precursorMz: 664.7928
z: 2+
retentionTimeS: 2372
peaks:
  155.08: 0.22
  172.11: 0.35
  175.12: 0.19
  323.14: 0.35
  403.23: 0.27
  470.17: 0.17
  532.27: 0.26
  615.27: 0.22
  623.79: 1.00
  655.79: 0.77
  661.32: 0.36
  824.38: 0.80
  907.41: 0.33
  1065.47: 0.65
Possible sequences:
- QAGTM[Oxidation]YEEVER, 0.99
Formula: C54H85N15O22S
Precursor mass error: -0.3 ppm
Matched intensity: 50%
Bonds covered: 5 of 10
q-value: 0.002
Protein match: BRO1 domain-containing protein (CHLRE_01g004350v5, A0A2K3E4X9)
Residues: 217-227
Organism: Chlamydomonas reinhardtii
Residues the ladder does not order: Q1-M5, V9-E10
Fragment matches: 824.38 y6 | 655.79 parent-H2O 2+ | 661.32 y5 | 172.11 a2 | 403.23 y3 | 532.27 y4 | 175.12 y1

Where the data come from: Organism(s): Chlamydomonas reinhardtii. Sample conditions: material: soluble secretome of mating gametes; extract: SDS-PAGE gel slice, tryptic digest. The proteins had been digested by trypsin. MS used: Orbitrap Fusion.